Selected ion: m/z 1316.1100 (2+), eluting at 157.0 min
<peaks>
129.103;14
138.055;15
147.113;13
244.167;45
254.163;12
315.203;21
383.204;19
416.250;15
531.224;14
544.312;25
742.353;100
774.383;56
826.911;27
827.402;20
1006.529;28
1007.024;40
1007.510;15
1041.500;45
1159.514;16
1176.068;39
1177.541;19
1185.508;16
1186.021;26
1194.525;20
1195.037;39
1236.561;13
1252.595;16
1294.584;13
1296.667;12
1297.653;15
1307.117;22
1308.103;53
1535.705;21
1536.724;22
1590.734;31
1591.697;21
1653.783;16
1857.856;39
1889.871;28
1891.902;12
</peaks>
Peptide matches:
* PREPFDLGEPEQSNGGFPC[+57.0215]TTAPK - 0.90
Modifications: carbamidomethylation on C19
Molecular formula: C114H171N31O39S
Matched intensity: 57%
Backbone bonds with an ion: 10 of 23
Observed mass: 2630.205 Da
Order taken from the database: P1-R2, P4-D6, L7-E9, P10-Q12, S13-F17, P18-T20
Fragment annotation: y(1) at 147.113, y(2) at 244.167, y(3) at 315.203, y(4) at 416.250, y(7) at 774.383, y(12) at 1236.561, y(15) at 1590.734, y(18) at 1889.871, b(2) at 254.163, b(3) at 383.204, b(6) at 742.353, b(9) at 1041.500, b(17) at 1857.856, b(22)^2 at 1194.525, y(1)-H2O at 129.103, b(22)-H2O^2 at 1185.508, b(22)-NH3^2 at 1186.021, precursor-H2O^2 at 1307.117, int(PC[+57.0215]TTA) at 531.224, b(22)^2 13C at 1195.037

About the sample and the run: The biological source of the sample is Homo sapiens. The sample: material: cells; extract: HLA class I bound peptides (immunoprecipitation); fraction: SCX fraction 2. The fragments were produced by HCD.